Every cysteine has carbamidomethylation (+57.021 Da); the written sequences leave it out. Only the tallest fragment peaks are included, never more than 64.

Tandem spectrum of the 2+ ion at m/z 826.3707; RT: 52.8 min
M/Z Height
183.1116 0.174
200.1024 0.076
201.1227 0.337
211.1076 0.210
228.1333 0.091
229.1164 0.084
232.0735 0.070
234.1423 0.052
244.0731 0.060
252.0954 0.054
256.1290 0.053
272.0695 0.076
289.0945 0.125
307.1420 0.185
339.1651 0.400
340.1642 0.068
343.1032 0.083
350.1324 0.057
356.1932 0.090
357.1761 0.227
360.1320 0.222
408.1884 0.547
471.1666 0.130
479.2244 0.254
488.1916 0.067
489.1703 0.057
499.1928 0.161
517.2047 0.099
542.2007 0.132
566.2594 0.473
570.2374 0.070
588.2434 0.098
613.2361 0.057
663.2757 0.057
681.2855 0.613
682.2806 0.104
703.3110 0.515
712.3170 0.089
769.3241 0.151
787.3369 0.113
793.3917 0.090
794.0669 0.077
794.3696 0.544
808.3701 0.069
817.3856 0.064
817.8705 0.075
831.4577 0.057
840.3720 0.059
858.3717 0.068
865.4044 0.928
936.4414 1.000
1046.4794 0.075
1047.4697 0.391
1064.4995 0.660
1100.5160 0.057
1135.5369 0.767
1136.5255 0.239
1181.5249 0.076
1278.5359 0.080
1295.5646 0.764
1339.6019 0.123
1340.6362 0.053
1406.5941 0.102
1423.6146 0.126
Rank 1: EVQCAQAAIDSATCK (99%)
Formula: C65H110N20O26S2
Calculated monoisotopic mass: 1650.7342 Da
Peaks accounted for: y2 at 307.1420, y3 at 408.1884, y4 at 479.2244, y5 at 566.2594, y6 at 681.2855, y7 at 794.3696, y8 at 865.4044, y9 at 936.4414, y10 at 1064.4995, y11 at 1135.5369, y12 at 1295.5646, y13 at 1423.6146, y13^2 at 712.3170, b2 at 229.1164, b3 at 357.1761, b4 at 517.2047, b5 at 588.2434, b7 at 787.3369, b8 at 858.3717, y6-H2O at 663.2757, y10-H2O at 1046.4794, y10-NH3 at 1047.4697, y12-NH3 at 1278.5359, y13-NH3 at 1406.5941, y13-H2O^2 at 703.3110, b2-H2O at 211.1076, b3-H2O at 339.1651, b4-H2O at 499.1928, b5-H2O at 570.2374, b7-H2O at 769.3241, b8-H2O at 840.3720, a2 at 201.1227, AQ internal at 200.1024, VQ internal at 228.1333, CA internal at 232.0735, QC internal at 289.0945, QCA internal at 360.1320, QCAQ internal at 488.1916

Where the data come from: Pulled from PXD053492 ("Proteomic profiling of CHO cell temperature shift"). The analysed material came from Cricetulus griseus. Recorded for this sample: strain: CHO-K1 (monoclonal antibody producing); material: cells; medium: SFM-II; treatment: temperature shift to 31 °C. The protease used was trypsin. Instrument: Orbitrap Eclipse (fragmentation by HCD).